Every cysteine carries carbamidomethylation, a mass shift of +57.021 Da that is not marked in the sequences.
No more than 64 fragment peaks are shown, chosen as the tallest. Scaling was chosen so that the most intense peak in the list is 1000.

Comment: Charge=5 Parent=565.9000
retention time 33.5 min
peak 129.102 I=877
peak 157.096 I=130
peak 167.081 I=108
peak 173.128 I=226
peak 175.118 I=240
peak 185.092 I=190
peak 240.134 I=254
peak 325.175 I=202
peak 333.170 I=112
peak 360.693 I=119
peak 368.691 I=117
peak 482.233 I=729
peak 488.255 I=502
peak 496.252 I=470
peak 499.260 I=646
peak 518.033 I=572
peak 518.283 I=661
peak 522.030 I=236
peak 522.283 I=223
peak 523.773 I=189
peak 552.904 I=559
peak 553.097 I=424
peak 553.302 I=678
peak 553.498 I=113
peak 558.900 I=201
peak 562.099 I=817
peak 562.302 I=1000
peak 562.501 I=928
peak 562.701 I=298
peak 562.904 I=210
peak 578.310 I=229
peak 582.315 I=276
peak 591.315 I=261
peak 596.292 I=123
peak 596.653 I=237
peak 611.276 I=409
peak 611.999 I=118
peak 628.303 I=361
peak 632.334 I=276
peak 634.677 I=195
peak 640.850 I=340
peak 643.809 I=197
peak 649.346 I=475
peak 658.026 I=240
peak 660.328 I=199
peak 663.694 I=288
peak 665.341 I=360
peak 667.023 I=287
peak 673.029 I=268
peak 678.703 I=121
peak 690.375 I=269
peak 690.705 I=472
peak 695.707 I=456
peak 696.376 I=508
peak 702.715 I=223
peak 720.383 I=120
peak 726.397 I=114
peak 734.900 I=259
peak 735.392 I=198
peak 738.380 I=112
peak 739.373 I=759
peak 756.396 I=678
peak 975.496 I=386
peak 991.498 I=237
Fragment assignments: 175.118: y1 +R, 562.302: y4 +QMK, 649.346: y5 +S, 325.175: y5²⁺, 720.383: y6 +A, 360.693: y6²⁺, 975.496: y9 +PSA, 488.255: y9²⁺, 523.773: y10²⁺ +A, 690.705: y20³⁺, 499.260: b4, 628.303: b5 +E, 756.396: b6 +K, 591.315: b11²⁺, 640.850: b12²⁺ +V, 702.715: b20³⁺, 726.397: b21³⁺ +A, 643.809: y12-H2O²⁺, 482.233: b4-NH3, 611.276: b5-NH3, 738.380: b6-H2O, 739.373: b6-NH3, 518.283: b9-H2O²⁺, 582.315: b11-H2O²⁺, 632.334: b12-NH3²⁺, 696.376: b13-NH3²⁺, 562.501: precursor-NH3⁵⁺, 157.096: int(PS-CO), 167.081: int(PS-H2O), 185.092: int(PS), 562.701: precursor-NH3⁵⁺ isotope, 562.904: precursor-NH3⁵⁺ 2nd isotope
Call: QRVDEKPSLGAVKLQ[Deamidated]EAPSAASQMKR, 55%; else QRVDEKPSLGAVKLQEAPSAASQMKR via the M+1 peak, 30%
The 1 Da shift has two readings: isotope or deamidation.
Protein's organism: Homo sapiens
Neutral mass: 2824.464 Da

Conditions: Organism(s): Homo sapiens. Peptides were generated by digestion with trypsin. Precursor fragmentation: HCD.